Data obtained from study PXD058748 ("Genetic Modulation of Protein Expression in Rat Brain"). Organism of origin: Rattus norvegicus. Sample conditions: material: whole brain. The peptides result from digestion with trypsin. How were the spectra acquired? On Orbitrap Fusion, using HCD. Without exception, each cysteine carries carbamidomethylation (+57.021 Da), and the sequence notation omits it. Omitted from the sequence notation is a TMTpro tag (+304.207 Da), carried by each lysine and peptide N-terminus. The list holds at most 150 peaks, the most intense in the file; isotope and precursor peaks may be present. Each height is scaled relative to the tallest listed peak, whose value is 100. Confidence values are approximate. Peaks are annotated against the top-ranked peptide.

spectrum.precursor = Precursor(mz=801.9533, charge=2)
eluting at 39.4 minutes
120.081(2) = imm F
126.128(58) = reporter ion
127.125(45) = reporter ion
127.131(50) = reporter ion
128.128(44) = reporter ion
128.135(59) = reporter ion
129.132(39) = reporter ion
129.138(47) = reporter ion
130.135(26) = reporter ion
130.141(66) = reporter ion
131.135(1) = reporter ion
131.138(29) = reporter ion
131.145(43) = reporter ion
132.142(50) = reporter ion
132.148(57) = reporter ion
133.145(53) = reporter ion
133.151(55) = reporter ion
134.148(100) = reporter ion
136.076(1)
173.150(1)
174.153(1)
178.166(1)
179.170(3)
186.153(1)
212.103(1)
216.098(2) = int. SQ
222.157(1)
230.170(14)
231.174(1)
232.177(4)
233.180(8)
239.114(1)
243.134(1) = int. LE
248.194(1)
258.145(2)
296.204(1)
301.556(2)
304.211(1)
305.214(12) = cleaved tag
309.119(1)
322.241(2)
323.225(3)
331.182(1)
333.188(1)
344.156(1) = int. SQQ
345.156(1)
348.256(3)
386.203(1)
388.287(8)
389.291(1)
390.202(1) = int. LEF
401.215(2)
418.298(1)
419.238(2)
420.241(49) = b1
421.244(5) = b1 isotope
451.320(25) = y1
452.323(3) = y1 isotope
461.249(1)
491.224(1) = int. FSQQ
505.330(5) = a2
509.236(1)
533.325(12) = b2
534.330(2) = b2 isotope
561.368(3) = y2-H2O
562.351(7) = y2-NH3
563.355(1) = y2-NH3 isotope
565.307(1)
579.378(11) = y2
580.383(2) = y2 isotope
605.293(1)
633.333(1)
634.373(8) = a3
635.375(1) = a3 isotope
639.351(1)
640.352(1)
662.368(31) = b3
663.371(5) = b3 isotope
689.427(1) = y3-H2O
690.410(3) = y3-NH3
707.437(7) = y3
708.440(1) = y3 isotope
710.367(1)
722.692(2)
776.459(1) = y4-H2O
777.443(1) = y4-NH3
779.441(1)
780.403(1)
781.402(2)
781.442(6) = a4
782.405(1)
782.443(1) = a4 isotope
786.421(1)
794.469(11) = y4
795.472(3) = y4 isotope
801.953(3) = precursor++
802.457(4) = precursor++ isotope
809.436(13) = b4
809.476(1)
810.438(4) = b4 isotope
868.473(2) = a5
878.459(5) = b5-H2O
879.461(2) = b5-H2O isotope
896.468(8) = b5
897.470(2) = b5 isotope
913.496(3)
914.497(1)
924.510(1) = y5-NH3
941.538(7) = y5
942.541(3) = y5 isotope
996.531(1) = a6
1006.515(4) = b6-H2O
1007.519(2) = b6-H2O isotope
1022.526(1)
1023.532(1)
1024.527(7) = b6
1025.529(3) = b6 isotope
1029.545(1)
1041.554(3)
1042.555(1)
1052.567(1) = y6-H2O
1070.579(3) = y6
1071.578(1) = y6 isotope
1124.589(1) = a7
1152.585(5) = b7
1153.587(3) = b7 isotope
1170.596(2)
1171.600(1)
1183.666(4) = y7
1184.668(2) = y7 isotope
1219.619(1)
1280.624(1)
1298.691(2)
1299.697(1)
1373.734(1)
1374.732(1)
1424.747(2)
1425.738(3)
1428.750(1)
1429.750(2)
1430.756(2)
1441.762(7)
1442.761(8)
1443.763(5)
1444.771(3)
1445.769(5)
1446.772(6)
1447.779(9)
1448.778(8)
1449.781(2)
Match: DLEFSQQK
Certainty: 0.99
Calculated monoisotopic mass: 1601.8910 Da
Backbone bonds with an ion: 7 of 7
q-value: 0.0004
Protein: Splicing factor, arginine/serine-rich 14 (Predicted) (Sugp2, A6KA71)
Location: 987-994
Organism: Rattus norvegicus
Precursor neutral mass: 1601.892 Da
Stretches of unproven order: none